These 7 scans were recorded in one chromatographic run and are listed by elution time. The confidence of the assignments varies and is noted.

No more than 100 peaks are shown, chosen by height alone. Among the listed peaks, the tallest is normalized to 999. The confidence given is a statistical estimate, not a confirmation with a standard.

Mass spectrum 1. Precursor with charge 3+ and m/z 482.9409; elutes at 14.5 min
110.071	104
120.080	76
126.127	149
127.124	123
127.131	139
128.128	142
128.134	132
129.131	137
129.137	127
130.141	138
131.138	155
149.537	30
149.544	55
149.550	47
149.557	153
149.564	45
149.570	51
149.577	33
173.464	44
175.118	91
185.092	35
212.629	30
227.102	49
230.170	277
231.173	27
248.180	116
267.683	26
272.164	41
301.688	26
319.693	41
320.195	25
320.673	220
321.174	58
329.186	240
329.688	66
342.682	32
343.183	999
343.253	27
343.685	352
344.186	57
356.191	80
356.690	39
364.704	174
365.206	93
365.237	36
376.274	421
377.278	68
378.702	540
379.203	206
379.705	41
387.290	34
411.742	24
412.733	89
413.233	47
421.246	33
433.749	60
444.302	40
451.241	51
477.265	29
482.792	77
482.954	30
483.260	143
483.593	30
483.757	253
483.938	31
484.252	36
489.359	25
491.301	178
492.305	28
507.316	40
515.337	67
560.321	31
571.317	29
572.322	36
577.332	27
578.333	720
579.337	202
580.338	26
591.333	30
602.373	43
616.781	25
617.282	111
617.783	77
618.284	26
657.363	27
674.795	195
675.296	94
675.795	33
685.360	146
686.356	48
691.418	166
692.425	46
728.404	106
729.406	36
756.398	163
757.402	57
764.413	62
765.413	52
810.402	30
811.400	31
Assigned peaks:
110.071 imm. H
120.080 imm. F
126.127 reporter
127.124 reporter
127.131 reporter
128.128 reporter
128.134 reporter
129.131 reporter
129.137 reporter
130.141 reporter
131.138 reporter
212.629 b_1^2
230.170 cleaved tag
231.173 cleaved tag 13C
343.183 b_3^2
343.685 b_3^2 13C
344.186 b_3^2 13C2
376.274 y_1
377.278 y_1 13C
378.702 b_4^2
379.203 b_4^2 13C
379.705 b_4^2 13C2
477.265 prec-17^3
491.301 y_2
492.305 y_2 13C
560.321 y_3-18
571.317 b_2
578.333 y_3
579.337 y_3 13C
580.338 y_3 13C2
657.363 a_3
685.360 b_3
691.418 y_4
692.425 y_4 13C
728.404 a_4
729.406 a_4 13C
756.398 b_4
757.402 b_4 13C
Proposed peptide: [+229.1629]-H[+57.0215]FNALSDK[+229.1629]
P(correct): 90%
Chemical formula: C59[13C]8H105N15[15N]2O18
Calculated monoisotopic mass: 1445.8033 Da
Matched intensity: 62%
Protein match: Dipeptidyl peptidase 3 (CTHT_0009590, G0S0D1)
Species: Chaetomium thermophilum

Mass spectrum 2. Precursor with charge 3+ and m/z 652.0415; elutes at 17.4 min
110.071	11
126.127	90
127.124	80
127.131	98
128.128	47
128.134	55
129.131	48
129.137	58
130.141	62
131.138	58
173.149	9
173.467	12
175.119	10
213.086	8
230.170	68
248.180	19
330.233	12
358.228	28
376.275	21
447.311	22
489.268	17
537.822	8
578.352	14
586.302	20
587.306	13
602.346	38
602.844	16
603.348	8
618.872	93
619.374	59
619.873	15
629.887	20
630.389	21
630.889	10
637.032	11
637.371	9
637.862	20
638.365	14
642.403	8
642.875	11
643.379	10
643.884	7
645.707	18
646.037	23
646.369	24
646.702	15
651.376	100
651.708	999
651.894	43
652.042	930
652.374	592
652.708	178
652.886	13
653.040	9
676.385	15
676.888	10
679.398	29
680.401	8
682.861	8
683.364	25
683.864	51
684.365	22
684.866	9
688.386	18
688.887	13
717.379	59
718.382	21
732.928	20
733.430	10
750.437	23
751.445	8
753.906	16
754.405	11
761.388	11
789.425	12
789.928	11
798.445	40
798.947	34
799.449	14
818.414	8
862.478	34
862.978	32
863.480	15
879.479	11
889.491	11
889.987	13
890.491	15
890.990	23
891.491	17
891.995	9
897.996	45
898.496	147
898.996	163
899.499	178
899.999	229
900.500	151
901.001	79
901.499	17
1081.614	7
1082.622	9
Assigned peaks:
126.127 reporter
127.124 reporter
127.131 reporter
128.128 reporter
128.134 reporter
129.131 reporter
129.137 reporter
130.141 reporter
131.138 reporter
230.170 cleaved tag
330.233 a_1
358.228 b_1
376.275 y_1
447.311 y_2
489.268 b_2
537.822 b_5^2
578.352 y_3
618.872 y_7^2
619.374 y_7^2 13C
619.873 y_7^2 13C2
637.862 b_7^2
638.365 b_7^2 13C
645.707 prec-18^3
646.037 prec-18^3 13C
646.369 prec-18^3 13C2
646.702 prec-18^3 13C3
651.708 prec^3
652.042 prec^3 13C
652.374 prec^3 13C2
652.708 prec^3 13C3
676.385 y_8^2
676.888 y_8^2 13C
679.398 y_4
680.401 y_4 13C
688.386 b_8^2
688.887 b_8^2 13C
717.379 b_4
718.382 b_4 13C
732.928 y_9^2
733.430 y_9^2 13C
750.437 y_5
751.445 y_5 13C
753.906 b_9^2
754.405 b_9^2 13C
789.425 b_10^2
789.928 b_10^2 13C
798.445 y_10^2
798.947 y_10^2 13C
799.449 y_10^2 13C2
879.479 y_6
Proposed peptide: [+229.1629]-QMIDK[+229.1629]EATMAK[+229.1629] isolated at M+1
P(correct): 99%
Chemical formula: C76[13C]12H152N17[15N]3O24S2
Calculated monoisotopic mass: 1952.1043 Da
Matched intensity: 70%
Protein match: 26S proteasome regulatory subunit rpn11-like protein (CTHT_0055580, G0SC18)
Species: Chaetomium thermophilum

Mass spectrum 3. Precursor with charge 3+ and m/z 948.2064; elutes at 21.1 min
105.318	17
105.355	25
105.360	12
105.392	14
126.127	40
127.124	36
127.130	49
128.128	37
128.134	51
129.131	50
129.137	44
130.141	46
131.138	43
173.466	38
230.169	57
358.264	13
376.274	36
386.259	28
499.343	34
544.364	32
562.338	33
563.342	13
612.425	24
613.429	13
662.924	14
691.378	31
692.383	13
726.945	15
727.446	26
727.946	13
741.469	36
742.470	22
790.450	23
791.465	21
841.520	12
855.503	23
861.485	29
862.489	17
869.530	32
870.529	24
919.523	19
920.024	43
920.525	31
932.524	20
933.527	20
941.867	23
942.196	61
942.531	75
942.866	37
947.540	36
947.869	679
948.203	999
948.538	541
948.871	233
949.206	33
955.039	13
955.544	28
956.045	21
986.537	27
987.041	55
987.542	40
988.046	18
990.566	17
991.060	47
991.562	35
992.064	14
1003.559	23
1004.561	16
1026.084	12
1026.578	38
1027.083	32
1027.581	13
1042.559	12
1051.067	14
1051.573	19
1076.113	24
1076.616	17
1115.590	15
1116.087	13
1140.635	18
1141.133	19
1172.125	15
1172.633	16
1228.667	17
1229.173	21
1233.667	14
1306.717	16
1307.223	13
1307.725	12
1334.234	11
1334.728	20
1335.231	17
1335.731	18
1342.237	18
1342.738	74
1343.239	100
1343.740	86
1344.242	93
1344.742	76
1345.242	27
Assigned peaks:
126.127 reporter
127.124 reporter
127.130 reporter
128.128 reporter
128.134 reporter
129.131 reporter
129.137 reporter
130.141 reporter
131.138 reporter
230.169 cleaved tag
358.264 a_2
376.274 y_1
386.259 b_2
499.343 b_3
562.338 y_3
563.342 y_3 13C
612.425 b_4
613.429 b_4 13C
691.378 y_4
692.383 y_4 13C
726.945 b_9^2
727.446 b_9^2 13C
727.946 b_9^2 13C2
741.469 b_5
742.470 b_5 13C
790.450 y_5
861.485 y_6
862.489 y_6 13C
869.530 b_6
870.529 b_6 13C
919.523 b_12^2
920.024 b_12^2 13C
920.525 b_12^2 13C2
932.524 y_7
933.527 y_7 13C
941.867 prec-17^3
942.196 prec-17^3 13C
942.531 prec-17^3 13C2
942.866 prec-17^3 13C3
947.540 prec^3
947.869 prec^3 13C
948.203 prec^3 13C2
948.538 prec^3 13C3
955.039 b_13^2
955.544 b_13^2 13C
956.045 b_13^2 13C2
986.537 y_14^2
987.041 y_14^2 13C
987.542 y_14^2 13C2
988.046 y_14^2 13C3
990.566 b_14^2
991.060 b_14^2 13C
991.562 b_14^2 13C2
992.064 b_14^2 13C3
1003.559 y_8
1004.561 y_8 13C
1026.084 b_15^2
1026.578 b_15^2 13C
1027.083 b_15^2 13C2
1027.581 b_15^2 13C3
Proposed peptide: [+229.1629]-GVLLEQPK[+229.1629]EQQEAAAVEGEK[+229.1629] isolated at M+2
P(correct): 99%
Chemical formula: C116[13C]12H213N28[15N]3O40
Calculated monoisotopic mass: 2839.5900 Da
Matched intensity: 75%
Protein match: Monothiol glutaredoxin-5, mitochondrial (CTHT_0061790, G0SFE8)
Species: Chaetomium thermophilum

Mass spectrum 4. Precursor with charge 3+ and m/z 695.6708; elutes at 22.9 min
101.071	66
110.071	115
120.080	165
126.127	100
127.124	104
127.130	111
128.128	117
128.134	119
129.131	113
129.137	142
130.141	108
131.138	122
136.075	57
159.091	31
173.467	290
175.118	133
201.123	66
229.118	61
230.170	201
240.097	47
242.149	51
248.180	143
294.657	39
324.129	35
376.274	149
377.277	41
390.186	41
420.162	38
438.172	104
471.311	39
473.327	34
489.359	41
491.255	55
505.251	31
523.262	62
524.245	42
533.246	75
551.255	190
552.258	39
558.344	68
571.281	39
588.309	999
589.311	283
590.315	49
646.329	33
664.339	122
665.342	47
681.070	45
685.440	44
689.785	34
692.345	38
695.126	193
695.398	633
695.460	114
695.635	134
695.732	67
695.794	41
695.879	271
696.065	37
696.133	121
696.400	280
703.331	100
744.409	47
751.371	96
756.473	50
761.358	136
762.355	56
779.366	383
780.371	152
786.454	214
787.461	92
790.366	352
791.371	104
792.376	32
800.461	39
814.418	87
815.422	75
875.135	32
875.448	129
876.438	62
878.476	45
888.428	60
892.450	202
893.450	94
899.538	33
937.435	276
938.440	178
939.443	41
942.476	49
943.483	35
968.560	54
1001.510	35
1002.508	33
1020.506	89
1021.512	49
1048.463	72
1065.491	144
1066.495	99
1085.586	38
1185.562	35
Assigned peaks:
101.071 imm. Q
110.071 imm. H
120.080 imm. F
126.127 reporter
127.124 reporter
127.130 reporter
128.128 reporter
128.134 reporter
129.131 reporter
129.137 reporter
130.141 reporter
131.138 reporter
175.118 y_1
201.123 internal-LD-28
229.118 internal-LD
242.149 internal-LQ
294.657 y_5^2
324.129 b_3
390.186 b_7^2
420.162 b_4-18
438.172 b_4
491.255 y_4
523.262 a_5
524.245 y_9-18^2
533.246 y_9^2
551.255 b_5
552.258 b_5 13C
571.281 y_5-17
588.309 y_5
589.311 y_5 13C
590.315 y_5 13C2
646.329 b_6-18
664.339 b_6
665.342 b_6 13C
703.331 y_6
751.371 a_7
761.358 b_7-18
762.355 b_7-18 13C
779.366 b_7
780.371 b_7 13C
790.366 y_7
791.371 y_7 13C
792.376 y_7 13C2
892.450 b_8
893.450 b_8 13C
937.435 y_8
938.440 y_8 13C
939.443 y_8 13C2
1020.506 b_9
1021.512 b_9 13C
1048.463 y_9-17
1065.491 y_9
1066.495 y_9 13C
Proposed peptide: EGHNILDLQQFSDPTSQR
P(correct): 99%
Chemical formula: C88H137N27O32
Calculated monoisotopic mass: 2083.9923 Da
Matched intensity: 60%
Protein match: Formyltetrahydrofolate deformylase-like protein (CTHT_0010500, G0S0M1)
Species: Chaetomium thermophilum

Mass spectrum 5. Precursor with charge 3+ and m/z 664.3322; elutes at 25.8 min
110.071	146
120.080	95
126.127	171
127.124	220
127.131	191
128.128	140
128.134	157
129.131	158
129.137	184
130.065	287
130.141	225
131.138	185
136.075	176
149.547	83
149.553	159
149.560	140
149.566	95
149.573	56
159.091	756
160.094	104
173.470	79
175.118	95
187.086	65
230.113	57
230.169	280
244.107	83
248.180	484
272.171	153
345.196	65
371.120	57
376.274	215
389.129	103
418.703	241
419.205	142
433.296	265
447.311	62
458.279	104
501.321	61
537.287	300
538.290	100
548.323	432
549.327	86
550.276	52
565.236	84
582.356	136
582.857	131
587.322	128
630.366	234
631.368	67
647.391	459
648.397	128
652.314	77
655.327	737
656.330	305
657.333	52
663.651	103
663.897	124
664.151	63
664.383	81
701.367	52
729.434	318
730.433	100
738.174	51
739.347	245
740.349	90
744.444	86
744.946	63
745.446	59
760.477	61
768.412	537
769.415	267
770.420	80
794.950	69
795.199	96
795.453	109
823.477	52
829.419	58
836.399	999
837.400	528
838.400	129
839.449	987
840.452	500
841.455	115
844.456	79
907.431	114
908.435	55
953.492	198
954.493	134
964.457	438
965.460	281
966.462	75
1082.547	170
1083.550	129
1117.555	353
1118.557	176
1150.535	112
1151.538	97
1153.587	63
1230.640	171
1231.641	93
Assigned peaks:
110.071 imm. H
120.080 imm. F
126.127 reporter
127.124 reporter
127.131 reporter
128.128 reporter
128.134 reporter
129.131 reporter
129.137 reporter
130.141 reporter
131.138 reporter
136.075 imm. Y
159.091 imm. W
160.094 imm. W 13C
175.118 y_1
230.169 cleaved tag
244.107 internal-WG
272.171 y_2
418.703 y_7^2
419.205 y_7^2 13C
537.287 y_4
538.290 y_4 13C
565.236 internal-PSDQH
652.314 y_5
655.327 b_3
656.330 b_3 13C
657.333 b_3 13C2
739.347 y_6
740.349 y_6 13C
768.412 b_4
769.415 b_4 13C
770.420 b_4 13C2
836.399 y_7
837.400 y_7 13C
838.400 y_7 13C2
839.449 b_5
840.452 b_5 13C
841.455 b_5 13C2
907.431 y_8
908.435 y_8 13C
964.457 y_9
965.460 y_9 13C
966.462 y_9 13C2
1082.547 b_7
1083.550 b_7 13C
1150.535 y_10
1151.538 y_10 13C
1153.587 b_8
Proposed peptide: [+229.1629]-FYDIAWGAPSDQHPR isolated at M+2
P(correct): 99%
Chemical formula: C89[13C]4H130N23[15N]O25
Calculated monoisotopic mass: 1987.9743 Da
Matched intensity: 62%
Protein match: Protein transport protein SEC31 (CTHT_0002660, G0RZE3)
Species: Chaetomium thermophilum

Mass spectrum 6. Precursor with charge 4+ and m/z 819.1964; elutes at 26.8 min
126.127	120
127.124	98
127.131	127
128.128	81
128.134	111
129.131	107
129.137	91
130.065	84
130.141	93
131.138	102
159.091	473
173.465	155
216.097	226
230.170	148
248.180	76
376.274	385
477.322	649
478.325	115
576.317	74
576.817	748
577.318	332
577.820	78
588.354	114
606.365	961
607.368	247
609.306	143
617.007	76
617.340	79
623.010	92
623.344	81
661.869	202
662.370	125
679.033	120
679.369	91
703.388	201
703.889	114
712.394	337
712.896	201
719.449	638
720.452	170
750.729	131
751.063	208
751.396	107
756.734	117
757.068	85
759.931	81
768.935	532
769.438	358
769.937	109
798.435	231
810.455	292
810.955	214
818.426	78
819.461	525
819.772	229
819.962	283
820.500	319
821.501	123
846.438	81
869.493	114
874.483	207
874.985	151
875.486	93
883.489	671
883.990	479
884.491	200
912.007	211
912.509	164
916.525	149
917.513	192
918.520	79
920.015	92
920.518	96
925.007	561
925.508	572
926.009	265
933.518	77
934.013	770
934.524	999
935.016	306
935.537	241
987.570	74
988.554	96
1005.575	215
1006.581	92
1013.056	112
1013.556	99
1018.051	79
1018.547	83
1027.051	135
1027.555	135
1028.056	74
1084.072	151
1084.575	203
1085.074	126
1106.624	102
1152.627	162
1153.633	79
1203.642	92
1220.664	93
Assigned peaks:
126.127 reporter
127.124 reporter
127.131 reporter
128.128 reporter
128.134 reporter
129.131 reporter
129.137 reporter
130.141 reporter
131.138 reporter
159.091 imm. W
216.097 internal-NT
230.170 cleaved tag
376.274 y_1
477.322 y_2
478.325 y_2 13C
576.817 b_6^2
577.318 b_6^2 13C
577.820 b_6^2 13C2
588.354 y_3-18
606.365 y_3
607.368 y_3 13C
609.306 b_3
661.869 b_8^2
662.370 b_8^2 13C
703.388 b_9-18^2
703.889 b_9-18^2 13C
712.394 b_9^2
712.896 b_9^2 13C
719.449 y_4
720.452 y_4 13C
759.931 b_10-18^2
768.935 b_10^2
769.438 b_10^2 13C
769.937 b_10^2 13C2
810.455 b_11-18^2
810.955 b_11-18^2 13C
874.483 b_12-18^2
874.985 b_12-18^2 13C
875.486 b_12-18^2 13C2
883.489 b_12^2
883.990 b_12^2 13C
884.491 b_12^2 13C2
916.525 y_6-18
917.513 y_6-17
918.520 y_6-17 13C
925.007 b_13-18^2
925.508 b_13-18^2 13C
926.009 b_13-18^2 13C2
934.013 b_13^2
987.570 y_7-18
988.554 y_7-17
1005.575 y_7
1006.581 y_7 13C
1018.051 b_14-18^2
1018.547 b_14-18^2 13C
1027.051 b_14^2
1027.555 b_14^2 13C
1028.056 b_14^2 13C2
1084.072 b_15^2
1084.575 b_15^2 13C
1085.074 b_15^2 13C2
1106.624 y_8
1152.627 b_6
1153.633 b_6 13C
1203.642 y_9-17
1220.664 y_9
Proposed peptide: [+229.1629]-YTDK[+229.1629]AN[+0.9840]GLTLTQTWNTANTLETK[+229.1629] isolated at M+1
P(correct): 90%
Chemical formula: C136[13C]12H237N32[15N]3O47
Calculated monoisotopic mass: 3271.7545 Da
Matched intensity: 72%
Protein match: Mitochondrial outer membrane protein porin (CTHT_0063120, G0SEB1)
Species: Chaetomium thermophilum

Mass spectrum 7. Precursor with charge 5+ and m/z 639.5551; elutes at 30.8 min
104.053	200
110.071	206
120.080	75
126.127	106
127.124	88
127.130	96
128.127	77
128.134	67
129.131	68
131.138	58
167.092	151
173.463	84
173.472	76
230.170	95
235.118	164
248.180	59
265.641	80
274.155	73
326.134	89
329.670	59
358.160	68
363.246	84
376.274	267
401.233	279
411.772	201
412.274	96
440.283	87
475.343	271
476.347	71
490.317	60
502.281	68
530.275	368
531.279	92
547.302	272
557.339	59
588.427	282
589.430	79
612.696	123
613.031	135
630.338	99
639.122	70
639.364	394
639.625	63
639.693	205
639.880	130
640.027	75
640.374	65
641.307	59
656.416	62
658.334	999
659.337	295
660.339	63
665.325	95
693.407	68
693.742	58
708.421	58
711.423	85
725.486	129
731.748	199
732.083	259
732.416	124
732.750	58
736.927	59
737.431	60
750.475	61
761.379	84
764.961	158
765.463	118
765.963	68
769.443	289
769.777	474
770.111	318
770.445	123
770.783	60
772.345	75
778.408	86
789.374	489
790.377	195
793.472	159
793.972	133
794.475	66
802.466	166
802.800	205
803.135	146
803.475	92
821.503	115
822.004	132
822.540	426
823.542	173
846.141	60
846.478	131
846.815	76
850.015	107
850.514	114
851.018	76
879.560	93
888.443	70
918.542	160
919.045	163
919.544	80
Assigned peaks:
104.053 imm. M
110.071 imm. H
126.127 reporter
127.124 reporter
127.130 reporter
128.127 reporter
128.134 reporter
129.131 reporter
131.138 reporter
230.170 cleaved tag
235.118 internal-HP
358.160 internal-LDE
363.246 y_4^2
376.274 y_1
401.233 b_2
411.772 y_5^2
412.274 y_5^2 13C
475.343 y_2
476.347 y_2 13C
502.281 a_3
530.275 b_3
531.279 b_3 13C
588.427 y_3
589.430 y_3 13C
612.696 y_13^3
613.031 y_13^3 13C
630.338 a_4
641.307 b_4-17
658.334 b_4
659.337 b_4 13C
660.339 b_4 13C2
693.407 y_15^3
693.742 y_15^3 13C
708.421 y_10^2
725.486 y_4
731.748 y_16^3
732.083 y_16^3 13C
732.416 y_16^3 13C2
732.750 y_16^3 13C3
761.379 a_5
764.961 y_11^2
765.463 y_11^2 13C
765.963 y_11^2 13C2
769.443 y_17^3
769.777 y_17^3 13C
770.111 y_17^3 13C2
770.445 y_17^3 13C3
772.345 b_5-17
789.374 b_5
790.377 b_5 13C
802.466 y_18^3
802.800 y_18^3 13C
803.135 y_18^3 13C2
803.475 y_18^3 13C3
821.503 y_12^2
822.004 y_12^2 13C
822.540 y_5
823.542 y_5 13C
846.141 y_19^3
846.478 y_19^3 13C
846.815 y_19^3 13C2
888.443 b_6
918.542 y_13^2
919.045 y_13^2 13C
919.544 y_13^2 13C2
Proposed peptide: [+229.1629]-GNEQMVLDELH[+57.0215]LLQTLNHPHIVK[+229.1629]
P(correct): 35%
Competing matches: [+229.1629]-GNEQMVLDELHLLQTLNH[+57.0215]PHIVK[+229.1629] (confidence 30%); something unlisted (confidence 35%)
Too few site-determining ions to place the modification firmly.

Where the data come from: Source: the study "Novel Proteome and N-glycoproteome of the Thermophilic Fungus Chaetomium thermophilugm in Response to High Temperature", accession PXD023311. Biological source: Thermochaetoides thermophila. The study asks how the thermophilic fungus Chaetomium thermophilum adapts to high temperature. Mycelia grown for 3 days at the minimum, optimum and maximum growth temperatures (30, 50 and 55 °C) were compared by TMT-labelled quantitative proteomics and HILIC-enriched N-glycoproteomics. Sample details: strain: CGMCC 3.17990; material: mycelium; medium: CCM medium; time: 3 days growth; temperature: 30, 50 and 55 °C mixed in one TMT set; fraction: 7. The proteins were cleaved with trypsin. Peptides were fragmented with HCD and the spectra were recorded on Q Exactive Plus.